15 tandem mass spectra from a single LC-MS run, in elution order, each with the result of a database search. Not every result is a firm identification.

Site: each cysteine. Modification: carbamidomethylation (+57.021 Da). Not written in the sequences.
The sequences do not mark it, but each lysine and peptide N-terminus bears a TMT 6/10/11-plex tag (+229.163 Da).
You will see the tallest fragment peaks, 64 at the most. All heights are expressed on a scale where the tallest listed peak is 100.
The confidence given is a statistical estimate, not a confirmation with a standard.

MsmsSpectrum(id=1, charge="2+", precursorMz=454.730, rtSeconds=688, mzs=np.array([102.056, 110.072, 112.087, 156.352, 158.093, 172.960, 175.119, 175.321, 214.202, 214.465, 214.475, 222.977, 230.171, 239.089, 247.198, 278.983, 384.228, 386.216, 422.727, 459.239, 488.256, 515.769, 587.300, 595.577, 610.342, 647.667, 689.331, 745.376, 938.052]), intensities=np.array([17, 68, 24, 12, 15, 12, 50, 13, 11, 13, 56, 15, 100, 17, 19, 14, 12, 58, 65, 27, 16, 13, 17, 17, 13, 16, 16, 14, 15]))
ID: no peptide assigned

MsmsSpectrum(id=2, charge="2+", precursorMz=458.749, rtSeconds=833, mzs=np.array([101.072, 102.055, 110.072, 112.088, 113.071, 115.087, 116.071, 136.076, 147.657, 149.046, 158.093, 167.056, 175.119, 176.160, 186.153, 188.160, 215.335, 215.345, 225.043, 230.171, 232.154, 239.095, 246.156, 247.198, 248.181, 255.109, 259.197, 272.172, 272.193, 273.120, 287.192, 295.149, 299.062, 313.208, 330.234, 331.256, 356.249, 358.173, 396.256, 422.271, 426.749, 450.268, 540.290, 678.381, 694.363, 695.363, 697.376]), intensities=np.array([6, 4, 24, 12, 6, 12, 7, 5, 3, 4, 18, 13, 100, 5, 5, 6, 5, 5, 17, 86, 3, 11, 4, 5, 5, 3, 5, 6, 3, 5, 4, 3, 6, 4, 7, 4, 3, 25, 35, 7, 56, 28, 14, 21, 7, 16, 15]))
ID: not identified

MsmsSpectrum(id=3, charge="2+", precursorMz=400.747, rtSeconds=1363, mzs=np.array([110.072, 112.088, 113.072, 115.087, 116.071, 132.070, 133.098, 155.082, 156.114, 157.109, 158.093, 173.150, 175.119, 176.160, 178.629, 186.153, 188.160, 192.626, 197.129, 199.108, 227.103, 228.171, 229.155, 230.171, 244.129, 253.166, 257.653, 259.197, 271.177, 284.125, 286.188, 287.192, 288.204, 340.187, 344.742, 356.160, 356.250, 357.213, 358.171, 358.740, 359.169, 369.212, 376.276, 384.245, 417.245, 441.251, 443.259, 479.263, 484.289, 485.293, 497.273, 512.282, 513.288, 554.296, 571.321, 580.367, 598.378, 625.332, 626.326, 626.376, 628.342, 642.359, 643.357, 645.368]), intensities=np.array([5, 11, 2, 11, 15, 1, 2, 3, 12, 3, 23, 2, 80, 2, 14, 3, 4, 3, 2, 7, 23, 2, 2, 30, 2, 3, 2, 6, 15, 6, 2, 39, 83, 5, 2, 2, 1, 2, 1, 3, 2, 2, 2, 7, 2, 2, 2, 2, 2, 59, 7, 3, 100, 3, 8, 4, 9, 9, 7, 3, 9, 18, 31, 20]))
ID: none found

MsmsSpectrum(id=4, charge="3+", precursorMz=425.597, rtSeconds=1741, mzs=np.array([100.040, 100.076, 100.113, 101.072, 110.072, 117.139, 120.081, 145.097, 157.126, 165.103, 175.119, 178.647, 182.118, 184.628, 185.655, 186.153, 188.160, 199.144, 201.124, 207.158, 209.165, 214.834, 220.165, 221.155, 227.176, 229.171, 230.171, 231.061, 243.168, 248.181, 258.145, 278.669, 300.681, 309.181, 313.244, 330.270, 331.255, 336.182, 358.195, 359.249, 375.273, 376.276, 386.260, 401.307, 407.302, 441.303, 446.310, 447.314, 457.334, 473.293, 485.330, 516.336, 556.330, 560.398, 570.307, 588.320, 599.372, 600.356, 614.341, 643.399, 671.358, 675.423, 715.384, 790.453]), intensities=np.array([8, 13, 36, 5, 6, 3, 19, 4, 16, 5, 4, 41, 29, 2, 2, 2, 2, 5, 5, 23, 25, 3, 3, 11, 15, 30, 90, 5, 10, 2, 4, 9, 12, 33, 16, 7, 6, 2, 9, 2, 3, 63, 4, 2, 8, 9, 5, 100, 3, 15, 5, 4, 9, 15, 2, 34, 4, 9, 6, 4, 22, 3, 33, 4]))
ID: QLEDALK
Estimated confidence: 25%
Alternatives: another sequence or form (75%)
Labelled peaks: 230.171 is whole tag | 376.276 is y1+ | 715.384 is b4+ | 560.398 is y3+ | 600.356 is b3+ | 101.072 is Imm-Q | 675.423 is y4+ | 359.249 is y1-NH3+

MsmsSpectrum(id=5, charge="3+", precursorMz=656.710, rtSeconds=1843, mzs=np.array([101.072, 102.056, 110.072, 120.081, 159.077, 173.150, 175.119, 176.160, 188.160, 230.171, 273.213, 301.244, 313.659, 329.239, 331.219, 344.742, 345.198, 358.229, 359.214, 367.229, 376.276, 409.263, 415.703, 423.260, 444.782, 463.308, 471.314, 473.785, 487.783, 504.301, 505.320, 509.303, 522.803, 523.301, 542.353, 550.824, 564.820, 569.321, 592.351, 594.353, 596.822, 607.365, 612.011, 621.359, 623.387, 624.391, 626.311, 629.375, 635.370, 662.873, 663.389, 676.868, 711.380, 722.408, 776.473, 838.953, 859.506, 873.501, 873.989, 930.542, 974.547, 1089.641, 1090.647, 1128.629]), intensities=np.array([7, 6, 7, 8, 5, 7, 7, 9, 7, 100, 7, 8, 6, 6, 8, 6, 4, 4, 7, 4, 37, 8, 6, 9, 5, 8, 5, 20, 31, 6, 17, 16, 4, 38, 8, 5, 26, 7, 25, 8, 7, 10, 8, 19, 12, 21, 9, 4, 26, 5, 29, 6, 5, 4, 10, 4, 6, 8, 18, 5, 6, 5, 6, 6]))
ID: EKEEAM(ox)LASEK
Estimated confidence: 90%
Modified residues: oxidation on M6
Calculated monoisotopic mass: 1967.0854 Da
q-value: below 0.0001
From protein: Smoothelin-like protein 1 (Smtnl1, Q99LM3)
Order not shown by the fragments: K2-E3
Labelled peaks: 230.171 is whole tag | 523.301 is b5++ | 376.276 is y1+ | 487.783 is b4++ | 663.389 is y4+ | 635.370 is p-CH4SO+++ | 592.351 is y3+ | 505.320 is y2+ | 776.473 is y5+ | 423.260 is b3++ | 331.219 is a1+ | 359.214 is b1+ | 596.822 is b6++ | 102.056 is Imm-E | 1128.629 is b6-CH4SO+ | 859.506 is y6-CH4SO+ | 930.542 is y7-CH4SO+

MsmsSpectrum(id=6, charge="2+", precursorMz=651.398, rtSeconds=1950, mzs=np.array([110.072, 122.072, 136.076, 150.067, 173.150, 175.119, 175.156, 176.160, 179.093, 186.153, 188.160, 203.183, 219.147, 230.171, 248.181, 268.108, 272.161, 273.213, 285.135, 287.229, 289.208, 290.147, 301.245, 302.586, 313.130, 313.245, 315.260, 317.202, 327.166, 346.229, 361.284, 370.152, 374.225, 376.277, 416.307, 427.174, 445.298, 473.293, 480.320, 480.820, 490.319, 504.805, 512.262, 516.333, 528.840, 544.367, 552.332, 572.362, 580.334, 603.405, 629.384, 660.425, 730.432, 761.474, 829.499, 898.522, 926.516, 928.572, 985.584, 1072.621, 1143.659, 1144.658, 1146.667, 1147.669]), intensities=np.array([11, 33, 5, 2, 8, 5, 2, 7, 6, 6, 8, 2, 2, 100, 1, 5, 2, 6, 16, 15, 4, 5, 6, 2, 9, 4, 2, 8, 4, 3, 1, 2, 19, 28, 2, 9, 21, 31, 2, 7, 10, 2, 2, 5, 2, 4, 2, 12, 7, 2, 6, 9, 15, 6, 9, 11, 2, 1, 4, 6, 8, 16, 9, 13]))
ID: unassigned

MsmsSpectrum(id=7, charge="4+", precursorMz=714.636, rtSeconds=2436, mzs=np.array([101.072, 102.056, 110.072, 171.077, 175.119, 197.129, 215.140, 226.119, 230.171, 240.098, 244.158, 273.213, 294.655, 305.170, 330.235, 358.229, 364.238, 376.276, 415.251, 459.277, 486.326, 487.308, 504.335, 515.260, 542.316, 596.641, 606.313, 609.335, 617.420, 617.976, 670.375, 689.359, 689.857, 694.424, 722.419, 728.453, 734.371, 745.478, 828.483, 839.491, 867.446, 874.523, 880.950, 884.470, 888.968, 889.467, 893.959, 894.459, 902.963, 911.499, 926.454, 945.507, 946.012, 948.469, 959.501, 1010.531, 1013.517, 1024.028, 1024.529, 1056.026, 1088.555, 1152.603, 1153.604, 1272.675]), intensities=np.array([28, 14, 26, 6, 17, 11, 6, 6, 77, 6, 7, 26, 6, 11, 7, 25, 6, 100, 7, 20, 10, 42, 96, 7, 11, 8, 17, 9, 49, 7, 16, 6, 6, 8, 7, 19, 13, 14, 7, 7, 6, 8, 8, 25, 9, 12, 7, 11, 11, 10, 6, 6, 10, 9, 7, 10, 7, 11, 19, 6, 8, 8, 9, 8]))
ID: QTM(ox)QVDEHARPQTTLEQLQK
Estimated confidence: 99%
Modified residues: oxidation on M3
Calculated monoisotopic mass: 2854.5013 Da
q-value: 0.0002
From protein: 3-ketoacyl-CoA thiolase, mitochondrial (Acaa2, Q8BWT1)
Order not shown by the fragments: V5-D6, E7-L15
Labelled peaks: 376.276 is y1+ | 504.335 is y2+ | 230.171 is whole tag | 617.420 is y3+ | 487.308 is y2-NH3+ | 101.072 is Imm-Q | 110.072 is Imm-H | 358.229 is b1+ | 884.470 is b6-CH4SO+ | 459.277 is b2+ | 728.453 is y4-NH3+ | 606.313 is b3+ | 670.375 is b4-CH4SO+ | 102.056 is Imm-E | 745.478 is y4+ | 734.371 is b4+ | 542.316 is b3-CH4SO+ | 197.129 is int(TL-H2O) | 486.326 is y2-H2O+ | 946.012 is y14-NH3++ | 948.469 is b6+ | 874.523 is y5+ | 330.235 is a1+ | 244.158 is y2-NH3++ | 1013.517 is b7-CH4SO+ | 926.454 is b14-NH3++ | 1056.026 is b16++ | 226.119 is int(PQ) | 215.140 is int(TL)

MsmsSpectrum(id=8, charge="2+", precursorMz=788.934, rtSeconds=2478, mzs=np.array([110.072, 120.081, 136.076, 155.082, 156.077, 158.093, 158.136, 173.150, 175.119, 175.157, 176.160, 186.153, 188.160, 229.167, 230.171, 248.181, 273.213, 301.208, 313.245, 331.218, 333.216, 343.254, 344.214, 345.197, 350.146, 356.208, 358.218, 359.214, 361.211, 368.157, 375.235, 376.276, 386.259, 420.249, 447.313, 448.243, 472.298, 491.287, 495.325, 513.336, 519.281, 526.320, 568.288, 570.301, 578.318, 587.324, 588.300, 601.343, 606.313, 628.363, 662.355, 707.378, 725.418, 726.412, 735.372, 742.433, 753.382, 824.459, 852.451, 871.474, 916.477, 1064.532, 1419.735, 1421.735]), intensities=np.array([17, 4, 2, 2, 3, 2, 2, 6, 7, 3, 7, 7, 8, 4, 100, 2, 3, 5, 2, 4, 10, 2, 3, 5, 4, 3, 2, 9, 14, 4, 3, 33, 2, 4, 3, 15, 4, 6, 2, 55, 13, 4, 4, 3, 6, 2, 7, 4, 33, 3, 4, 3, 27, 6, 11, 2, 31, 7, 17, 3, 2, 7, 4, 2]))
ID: MSASFVPDHK
Estimated confidence: 99%
Modified residues: only the fixed ones
Calculated monoisotopic mass: 1575.8485 Da
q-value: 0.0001
From protein: Ryanodine receptor 1 (Ryr1, E9PZQ0)
Order not shown by the fragments: none
Labelled peaks: 230.171 is whole tag | 513.336 is y2+ | 376.276 is y1+ | 606.313 is b4+ | 753.382 is b5+ | 725.418 is y4+ | 852.451 is b6+ | 110.072 is Imm-H | 448.243 is b2+ | 361.211 is b1+ | 519.281 is b3+ | 735.372 is b5-H2O+ | 333.216 is a1+ | 588.300 is b4-H2O+ | 1064.532 is b8+ | 824.459 is a6+ | 578.318 is a4+ | 491.287 is a3+ | 420.249 is a2+ | 350.146 is int(PDH) | 120.081 is Imm-F | 628.363 is y3+ | 495.325 is y2-H2O+

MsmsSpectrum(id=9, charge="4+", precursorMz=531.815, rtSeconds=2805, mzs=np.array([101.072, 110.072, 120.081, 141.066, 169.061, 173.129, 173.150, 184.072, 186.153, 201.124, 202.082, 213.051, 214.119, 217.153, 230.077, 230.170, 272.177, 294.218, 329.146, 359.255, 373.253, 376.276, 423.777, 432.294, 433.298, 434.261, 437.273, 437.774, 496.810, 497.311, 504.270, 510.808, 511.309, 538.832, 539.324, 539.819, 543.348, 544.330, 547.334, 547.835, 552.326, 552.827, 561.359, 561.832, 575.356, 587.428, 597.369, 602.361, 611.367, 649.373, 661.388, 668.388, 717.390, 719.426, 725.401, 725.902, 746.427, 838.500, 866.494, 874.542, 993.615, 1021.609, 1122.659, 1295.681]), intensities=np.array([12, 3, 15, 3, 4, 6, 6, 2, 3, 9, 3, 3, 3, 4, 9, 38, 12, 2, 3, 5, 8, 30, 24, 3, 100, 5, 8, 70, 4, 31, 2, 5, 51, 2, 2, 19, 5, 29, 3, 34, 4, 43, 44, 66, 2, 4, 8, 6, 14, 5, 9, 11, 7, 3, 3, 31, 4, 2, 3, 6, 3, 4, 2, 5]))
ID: unidentified

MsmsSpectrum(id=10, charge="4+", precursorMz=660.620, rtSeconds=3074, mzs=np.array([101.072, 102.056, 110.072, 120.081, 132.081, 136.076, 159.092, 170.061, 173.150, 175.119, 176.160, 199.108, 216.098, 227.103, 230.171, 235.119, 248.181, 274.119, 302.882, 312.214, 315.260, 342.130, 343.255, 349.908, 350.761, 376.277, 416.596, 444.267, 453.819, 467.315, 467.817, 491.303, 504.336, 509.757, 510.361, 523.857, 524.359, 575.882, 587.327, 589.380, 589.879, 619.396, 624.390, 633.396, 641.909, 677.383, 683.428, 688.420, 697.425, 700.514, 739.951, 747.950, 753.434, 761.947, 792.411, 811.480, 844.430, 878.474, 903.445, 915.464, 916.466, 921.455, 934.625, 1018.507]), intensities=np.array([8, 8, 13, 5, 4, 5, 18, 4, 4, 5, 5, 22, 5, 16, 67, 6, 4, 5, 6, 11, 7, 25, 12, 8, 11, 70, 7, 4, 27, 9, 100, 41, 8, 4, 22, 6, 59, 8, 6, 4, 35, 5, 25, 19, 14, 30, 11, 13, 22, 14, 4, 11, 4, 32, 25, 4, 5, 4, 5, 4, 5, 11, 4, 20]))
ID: IKPHLMSQEVPEDWDK
Estimated confidence: 99%
Modified residues: only the fixed ones
Calculated monoisotopic mass: 2638.4397 Da
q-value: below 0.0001
From protein: Protein disulfide-isomerase (P4hb, P09103)
Order not shown by the fragments: P3-H4
Labelled peaks: 467.817 is b4++ | 376.277 is y1+ | 230.171 is whole tag | 524.359 is b5++ | 491.303 is y2+ | 589.879 is b6++ | 761.947 is b9++ | 677.383 is y3+ | 624.390 is b7-H2O++ | 792.411 is y4+ | 342.130 is int(PED) | 199.108 is int(PE-CO) | 697.425 is b8++ | 1018.507 is y6+ | 633.396 is b7++ | 159.092 is Imm-W | 227.103 is int(PE) | 700.514 is b2+ | 110.072 is Imm-H | 688.420 is b8-H2O++ | 343.255 is b1+ | 921.455 is y5+ | 350.761 is b2++ | 312.214 is b4+++ | 101.072 is Imm-Q | 349.908 is b5+++ | 102.056 is Imm-E | 315.260 is a1+ | 235.119 is int(PH) | 216.098 is int(SQ) | 903.445 is y5-H2O+ | 934.625 is b4+ | 811.480 is b10++ | 753.434 is b9-NH3++ | 509.757 is y6++

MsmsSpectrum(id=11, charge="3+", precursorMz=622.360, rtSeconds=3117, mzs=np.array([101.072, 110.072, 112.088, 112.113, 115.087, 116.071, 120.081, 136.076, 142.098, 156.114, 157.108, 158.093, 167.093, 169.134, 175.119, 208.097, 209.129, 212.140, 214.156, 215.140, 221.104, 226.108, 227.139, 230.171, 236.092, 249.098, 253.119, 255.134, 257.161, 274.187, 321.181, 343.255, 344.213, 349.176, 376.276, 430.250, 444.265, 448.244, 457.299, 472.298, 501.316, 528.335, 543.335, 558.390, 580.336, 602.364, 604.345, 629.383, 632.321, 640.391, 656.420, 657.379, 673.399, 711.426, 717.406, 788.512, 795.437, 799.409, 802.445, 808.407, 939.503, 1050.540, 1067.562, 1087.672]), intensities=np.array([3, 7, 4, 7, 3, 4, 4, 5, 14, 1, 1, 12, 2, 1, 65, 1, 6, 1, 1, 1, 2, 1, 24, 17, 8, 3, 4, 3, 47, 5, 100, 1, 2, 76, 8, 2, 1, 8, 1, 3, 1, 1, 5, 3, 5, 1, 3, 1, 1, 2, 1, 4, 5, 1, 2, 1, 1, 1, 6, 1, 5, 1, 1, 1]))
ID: none found

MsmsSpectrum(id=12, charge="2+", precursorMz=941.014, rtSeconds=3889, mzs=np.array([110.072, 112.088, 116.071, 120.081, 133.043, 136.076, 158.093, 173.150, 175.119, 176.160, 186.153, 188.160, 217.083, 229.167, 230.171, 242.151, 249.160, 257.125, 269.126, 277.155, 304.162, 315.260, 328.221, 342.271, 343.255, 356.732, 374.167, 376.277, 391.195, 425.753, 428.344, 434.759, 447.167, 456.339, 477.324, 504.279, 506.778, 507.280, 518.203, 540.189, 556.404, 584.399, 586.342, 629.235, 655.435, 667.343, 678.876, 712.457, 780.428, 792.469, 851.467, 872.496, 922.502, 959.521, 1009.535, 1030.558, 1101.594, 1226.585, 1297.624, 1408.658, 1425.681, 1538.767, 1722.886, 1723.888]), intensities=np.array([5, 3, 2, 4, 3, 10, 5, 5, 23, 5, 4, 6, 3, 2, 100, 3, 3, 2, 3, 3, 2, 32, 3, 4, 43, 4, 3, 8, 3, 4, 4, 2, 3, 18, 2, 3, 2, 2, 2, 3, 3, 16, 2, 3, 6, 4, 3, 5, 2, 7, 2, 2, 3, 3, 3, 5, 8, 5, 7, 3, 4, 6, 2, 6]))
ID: IIQAGCSAAIYLSER
Estimated confidence: 99%
Modified residues: only the fixed ones
Calculated monoisotopic mass: 1880.0029 Da
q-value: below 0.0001
From protein: NADPH-dependent 3-demethoxyubiquinone 3-hydroxylase, mitochondrial (Coq7, P97478)
Order not shown by the fragments: none
Labelled peaks: 230.171 is whole tag | 343.255 is b1+ | 315.260 is a1+ | 175.119 is y1+ | 456.339 is b2+ | 584.399 is b3+ | 136.076 is Imm-Y | 1101.594 is b9+ | 1297.624 is y12+ | 1538.767 is y14+ | 655.435 is b4+ | 1226.585 is y11+ | 712.457 is b5+ | 1030.558 is b8+ | 158.093 is y1-NH3+ | 1425.681 is y13+ | 428.344 is a2+ | 667.343 is y5+ | 374.167 is y3-NH3+ | 391.195 is y3+ | 217.083 is int(SE) | 959.521 is b7+ | 112.088 is Imm-R-NH3 | 556.404 is a3+ | 249.160 is int(IY-CO) | 1408.658 is y13-NH3+ | 922.502 is y8+ | 133.043 is Imm-C(cam) | 1009.535 is y9+ | 504.279 is y4+ | 242.151 is int(IQ) | 277.155 is int(IY) | 304.162 is y2+ | 851.467 is y7+ | 872.496 is b6+ | 780.428 is y6+ | 257.125 is int(QAG)

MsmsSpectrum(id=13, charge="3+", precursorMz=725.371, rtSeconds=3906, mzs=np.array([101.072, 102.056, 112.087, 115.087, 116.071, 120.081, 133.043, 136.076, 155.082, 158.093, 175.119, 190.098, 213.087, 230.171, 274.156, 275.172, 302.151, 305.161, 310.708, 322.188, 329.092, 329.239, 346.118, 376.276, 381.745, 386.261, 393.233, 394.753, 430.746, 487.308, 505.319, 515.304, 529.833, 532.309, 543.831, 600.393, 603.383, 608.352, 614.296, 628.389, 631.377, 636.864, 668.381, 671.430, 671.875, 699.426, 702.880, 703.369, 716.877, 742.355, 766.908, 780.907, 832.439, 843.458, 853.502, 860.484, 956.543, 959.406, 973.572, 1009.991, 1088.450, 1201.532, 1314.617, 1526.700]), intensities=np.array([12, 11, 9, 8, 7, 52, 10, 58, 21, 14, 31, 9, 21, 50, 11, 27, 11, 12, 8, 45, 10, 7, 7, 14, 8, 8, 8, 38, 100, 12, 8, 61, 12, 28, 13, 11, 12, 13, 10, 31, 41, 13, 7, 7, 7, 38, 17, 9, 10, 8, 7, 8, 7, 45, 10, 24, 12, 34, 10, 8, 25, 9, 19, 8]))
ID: YRVPDLLEGCQYEFR
Estimated confidence: 99%
Modified residues: only the fixed ones
Calculated monoisotopic mass: 2173.0829 Da
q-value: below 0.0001
From protein: Titin (Ttn, A2ASS6)
Order not shown by the fragments: P4-D5, Y12-E13
Labelled peaks: 430.746 is b5++ | 136.076 is Imm-Y | 120.081 is Imm-F | 230.171 is whole tag | 322.188 is y2+ | 843.458 is b5-NH3+ | 631.377 is b3-NH3+ | 959.406 is y7+ | 175.119 is y1+ | 532.309 is b2-NH3+ | 275.172 is b2++ | 1088.450 is y8+ | 860.484 is b5+ | 213.087 is int(PD) | 1314.617 is y10+ | 158.093 is y1-NH3+ | 608.352 is b8++ | 543.831 is b7++ | 636.864 is b9++ | 305.161 is y2-NH3+ | 956.543 is b6-NH3+ | 101.072 is Imm-Q | 102.056 is Imm-E | 614.296 is y4+ | 133.043 is Imm-C(cam) | 973.572 is b6+ | 716.877 is b10++ | 112.087 is Imm-R-NH3 | 1201.532 is y9+ | 1526.700 is y12+ | 393.233 is b1+ | 742.355 is y5+ | 780.907 is b11++ | 346.118 is int(GCQ)

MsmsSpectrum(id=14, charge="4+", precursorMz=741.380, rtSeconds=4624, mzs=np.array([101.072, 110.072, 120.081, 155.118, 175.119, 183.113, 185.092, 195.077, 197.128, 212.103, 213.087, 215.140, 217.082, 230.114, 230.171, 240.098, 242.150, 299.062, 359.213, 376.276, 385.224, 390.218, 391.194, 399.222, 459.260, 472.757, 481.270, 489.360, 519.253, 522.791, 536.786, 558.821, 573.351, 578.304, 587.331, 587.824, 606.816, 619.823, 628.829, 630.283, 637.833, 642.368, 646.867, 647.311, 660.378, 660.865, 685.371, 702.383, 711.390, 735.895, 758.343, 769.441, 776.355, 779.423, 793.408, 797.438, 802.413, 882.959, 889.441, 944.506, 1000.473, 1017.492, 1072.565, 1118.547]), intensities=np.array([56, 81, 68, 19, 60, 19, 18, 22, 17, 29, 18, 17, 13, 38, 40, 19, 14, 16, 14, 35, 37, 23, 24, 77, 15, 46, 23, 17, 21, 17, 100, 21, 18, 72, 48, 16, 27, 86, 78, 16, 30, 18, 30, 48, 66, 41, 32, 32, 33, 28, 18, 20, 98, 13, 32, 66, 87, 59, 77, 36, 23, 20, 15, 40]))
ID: EITSHFQTTLTDIQTQIEQQSER
Estimated confidence: 99%
Modified residues: only the fixed ones
Calculated monoisotopic mass: 2961.4882 Da
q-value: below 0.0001
From protein: Beta-taxilin (Txlnb, Q8VBT1)
Order not shown by the fragments: I2-T3, L10-D12, I13-Q14, S21-E22
Labelled peaks: 536.786 is b7++ | 776.355 is y6+ | 802.413 is b12++ | 110.072 is Imm-H | 628.829 is b9-H2O++ | 399.222 is b5++ | 889.441 is y7+ | 578.304 is b8-H2O++ | 120.081 is Imm-F | 797.438 is b5+ | 660.378 is b4+ | 175.119 is y1+ | 101.072 is Imm-Q | 647.311 is y5+ | 472.757 is b6++ | 1118.547 is y9+ | 230.171 is whole tag | 230.114 is int(QT) | 944.506 is b6+ | 685.371 is b10-H2O++ | 793.408 is b12-H2O++ | 637.833 is b9++ | 212.103 is int(QT-H2O) | 735.895 is b11-H2O++ | 391.194 is y3+ | 1000.473 is y8-NH3+ | 390.218 is b5-H2O++ | 519.253 is y4+ | 1017.492 is y8+ | 769.441 is a5+ | 642.368 is b4-H2O+ | 573.351 is b3+ | 758.343 is y6-H2O+ | 197.128 is int(IT-H2O) | 215.140 is int(IT) | 630.283 is y5-NH3+ | 1072.565 is b7+ | 242.150 is int(IQ) | 359.213 is b1+ | 779.423 is b5-H2O+ | 217.082 is int(TD)

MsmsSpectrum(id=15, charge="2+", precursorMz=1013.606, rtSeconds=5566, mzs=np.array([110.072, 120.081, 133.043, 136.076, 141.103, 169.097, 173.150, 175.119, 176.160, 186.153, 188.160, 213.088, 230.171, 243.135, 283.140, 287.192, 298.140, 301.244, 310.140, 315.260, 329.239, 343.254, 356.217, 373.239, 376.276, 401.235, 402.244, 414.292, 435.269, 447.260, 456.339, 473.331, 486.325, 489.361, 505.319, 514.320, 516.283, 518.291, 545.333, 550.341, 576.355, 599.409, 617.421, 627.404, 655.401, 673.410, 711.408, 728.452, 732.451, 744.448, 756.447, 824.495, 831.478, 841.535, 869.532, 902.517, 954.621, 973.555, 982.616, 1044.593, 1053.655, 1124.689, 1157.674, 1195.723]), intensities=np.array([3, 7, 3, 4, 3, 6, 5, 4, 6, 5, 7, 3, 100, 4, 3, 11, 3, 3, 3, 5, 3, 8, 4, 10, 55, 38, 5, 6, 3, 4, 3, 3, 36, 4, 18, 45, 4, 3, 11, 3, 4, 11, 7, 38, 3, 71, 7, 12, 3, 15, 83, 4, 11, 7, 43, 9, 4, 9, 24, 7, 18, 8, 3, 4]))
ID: GNLLELLAAASAPAEK
Estimated confidence: 99%
Modified residues: only the fixed ones
Calculated monoisotopic mass: 2025.1876 Da
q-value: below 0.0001
From protein: von Willebrand factor A domain-containing protein 1 (Vwa1, Q8R2Z5)
Order not shown by the fragments: none
Labelled peaks: 230.171 is whole tag | 756.447 is b5+ | 673.410 is y4+ | 376.276 is y1+ | 514.320 is b3+ | 869.532 is b6+ | 627.404 is b4+ | 401.235 is b2+ | 486.325 is a3+ | 982.616 is b7+ | 1053.655 is b8+ | 505.319 is y2+ | 744.448 is y5+ | 728.452 is a5+ | 287.192 is b1+ | 831.478 is y6+ | 599.409 is a4+ | 373.239 is a2+ | 902.517 is y7+ | 973.555 is y8+ | 1124.689 is b9+ | 841.535 is a6+ | 1044.593 is y9+ | 169.097 is int(AP) | 954.621 is a7+ | 1195.723 is b10+ | 576.355 is y3+ | 243.135 is int(LE) | 356.217 is int(LLE) | 298.140 is int(PAE) | 655.401 is y4-H2O+ | 1157.674 is y10+ | 141.103 is int(AP-CO)

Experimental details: The sample is from Mus musculus. Digested with trypsin. These spectra were measured on Q Exactive HF.